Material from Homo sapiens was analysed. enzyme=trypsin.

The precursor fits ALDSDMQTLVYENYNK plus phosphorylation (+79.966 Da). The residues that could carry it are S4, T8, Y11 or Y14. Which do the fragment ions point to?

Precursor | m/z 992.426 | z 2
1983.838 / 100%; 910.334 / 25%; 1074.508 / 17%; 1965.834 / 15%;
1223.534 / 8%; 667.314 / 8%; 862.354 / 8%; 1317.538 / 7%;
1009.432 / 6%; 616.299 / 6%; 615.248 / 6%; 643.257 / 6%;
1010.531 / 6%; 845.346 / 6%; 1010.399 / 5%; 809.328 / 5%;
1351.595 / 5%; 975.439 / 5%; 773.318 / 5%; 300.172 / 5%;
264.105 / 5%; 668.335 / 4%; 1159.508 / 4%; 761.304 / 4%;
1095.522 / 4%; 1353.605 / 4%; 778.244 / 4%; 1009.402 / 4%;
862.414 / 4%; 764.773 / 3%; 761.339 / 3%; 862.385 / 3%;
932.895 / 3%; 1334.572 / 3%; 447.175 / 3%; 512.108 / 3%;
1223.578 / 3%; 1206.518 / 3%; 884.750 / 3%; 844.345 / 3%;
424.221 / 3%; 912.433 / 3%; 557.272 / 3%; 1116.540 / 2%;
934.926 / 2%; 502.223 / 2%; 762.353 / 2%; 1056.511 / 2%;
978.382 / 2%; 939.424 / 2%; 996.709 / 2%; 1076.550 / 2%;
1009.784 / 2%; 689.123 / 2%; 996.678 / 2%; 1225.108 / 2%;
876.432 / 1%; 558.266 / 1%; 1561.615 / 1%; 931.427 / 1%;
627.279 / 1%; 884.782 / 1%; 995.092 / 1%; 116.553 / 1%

The ion evidence from b8 at 862.354, y6 at 910.334 and b10 at 1074.508 matches a modified Y11 and not a modification on T8. The fragment evidence, y3 at 424.221, y5 at 667.314 and b11 at 1317.538, agrees with Y11 but not with Y14. A modification at Y11 accounts for y6 at 910.334, b10 at 1074.508 and y9 at 1223.534, whereas one at S4 does not. Y11 bears the modification, and the peptide is ALDSDMQTLVY(+79.97)ENYNK.

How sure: 99%
Peak assignments: y3 424.221; b5 502.223; b6-H2O 615.248; y5 667.314; b7 761.304; b8-H2O 844.345; b8-NH3 845.346; b8 862.354; y6 910.334; b9 975.439; y7 1009.402; b10-H2O 1056.511; b10 1074.508; y9-NH3 1206.518; y9 1223.534; b11 1317.538; y10-NH3 1334.572; y10 1351.595; parent 1983.838